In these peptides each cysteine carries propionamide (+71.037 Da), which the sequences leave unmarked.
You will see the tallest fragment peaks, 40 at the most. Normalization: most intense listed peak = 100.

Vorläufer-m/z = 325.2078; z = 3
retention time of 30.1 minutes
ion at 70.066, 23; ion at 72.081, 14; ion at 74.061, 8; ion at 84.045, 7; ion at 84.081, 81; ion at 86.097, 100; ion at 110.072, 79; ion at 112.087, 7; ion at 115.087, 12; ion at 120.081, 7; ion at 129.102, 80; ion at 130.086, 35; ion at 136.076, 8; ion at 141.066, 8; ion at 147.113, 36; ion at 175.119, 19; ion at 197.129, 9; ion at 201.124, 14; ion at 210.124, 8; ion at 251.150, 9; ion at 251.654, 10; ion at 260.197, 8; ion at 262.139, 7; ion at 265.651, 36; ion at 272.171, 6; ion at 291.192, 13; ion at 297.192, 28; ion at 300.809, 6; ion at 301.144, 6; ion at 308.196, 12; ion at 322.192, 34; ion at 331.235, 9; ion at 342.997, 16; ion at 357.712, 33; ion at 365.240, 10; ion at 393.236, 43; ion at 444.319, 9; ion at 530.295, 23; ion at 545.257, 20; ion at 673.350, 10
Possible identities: {"RVHHLALK": "99%"}
Mods: none
Error: +3.5 ppm
Intensity explained: 75%
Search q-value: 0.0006
Peptide ends: one end was not made by the enzyme
Order taken from the database: R1-H3
Ions assigned: 86.097: immonium L/I, 84.081: immonium K-NH3, 129.102: y1-H2O, 110.072: immonium H, 393.236: b3, 265.651: b4^2, 147.113: y1, 130.086: y1-NH3, 322.192: b5^2, 357.712: b6^2, 530.295: b4, 72.081: immonium V, 291.192: y5^2, 365.240: a3, 331.235: y3, 444.319: y4, 251.150: internal HL, 260.197: y2, 74.061: y1^2, 120.081: b2-NH3^2, 112.087: immonium R-NH3

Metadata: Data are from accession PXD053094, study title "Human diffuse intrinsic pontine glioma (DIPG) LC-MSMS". The sample analysed here came from Homo sapiens. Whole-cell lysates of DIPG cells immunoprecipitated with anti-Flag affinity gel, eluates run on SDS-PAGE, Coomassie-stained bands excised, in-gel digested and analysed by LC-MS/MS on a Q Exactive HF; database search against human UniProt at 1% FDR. Recorded for this sample: material: anti-Flag immunoprecipitate from whole-cell lysate; extract: Flag affinity pull-down, SDS-PAGE gel bands. The proteins were cleaved with trypsin. The instrument was Q Exactive HF, and the fragmentation method was HCD.